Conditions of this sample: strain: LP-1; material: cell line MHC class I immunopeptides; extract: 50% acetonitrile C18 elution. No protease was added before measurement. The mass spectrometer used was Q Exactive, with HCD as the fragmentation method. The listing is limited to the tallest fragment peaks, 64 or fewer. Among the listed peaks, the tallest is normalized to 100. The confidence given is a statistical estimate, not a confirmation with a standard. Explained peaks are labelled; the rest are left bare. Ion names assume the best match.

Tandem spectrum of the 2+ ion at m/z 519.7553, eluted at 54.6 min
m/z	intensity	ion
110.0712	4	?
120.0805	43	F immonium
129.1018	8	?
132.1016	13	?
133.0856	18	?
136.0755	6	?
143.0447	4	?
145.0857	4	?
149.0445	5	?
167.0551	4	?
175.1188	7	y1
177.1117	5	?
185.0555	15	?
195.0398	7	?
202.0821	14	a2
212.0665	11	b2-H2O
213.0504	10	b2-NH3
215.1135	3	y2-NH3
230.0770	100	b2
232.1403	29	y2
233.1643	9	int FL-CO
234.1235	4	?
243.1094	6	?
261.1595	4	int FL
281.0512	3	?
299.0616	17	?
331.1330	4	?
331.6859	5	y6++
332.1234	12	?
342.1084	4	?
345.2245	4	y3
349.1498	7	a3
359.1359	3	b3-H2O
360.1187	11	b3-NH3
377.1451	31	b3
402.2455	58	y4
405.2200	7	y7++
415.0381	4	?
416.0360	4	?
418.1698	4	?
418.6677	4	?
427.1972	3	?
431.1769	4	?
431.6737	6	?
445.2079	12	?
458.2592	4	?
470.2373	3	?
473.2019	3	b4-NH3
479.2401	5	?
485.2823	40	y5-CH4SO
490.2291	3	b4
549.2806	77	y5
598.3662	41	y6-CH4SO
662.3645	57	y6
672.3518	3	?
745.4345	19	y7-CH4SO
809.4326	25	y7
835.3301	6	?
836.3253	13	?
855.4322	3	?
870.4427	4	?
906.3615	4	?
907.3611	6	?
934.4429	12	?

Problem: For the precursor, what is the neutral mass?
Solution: 1037.496 Da, obtained as 2 × (m/z − 1.00728).

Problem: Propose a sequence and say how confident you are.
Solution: DNFLM[+15.9949]GIGR [99%]

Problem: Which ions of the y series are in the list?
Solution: y1, y2, y3, y4, y5, y6 and y7.

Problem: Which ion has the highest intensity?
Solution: The ion at m/z 230.0770 is b2, corresponding to the first 2 residues (DN), charge 1+.

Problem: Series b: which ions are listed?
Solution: b2, b3 and b4.

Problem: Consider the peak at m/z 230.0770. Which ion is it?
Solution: The ion at m/z 230.0770 is b2, corresponding to the first 2 residues (DN), charge 1+.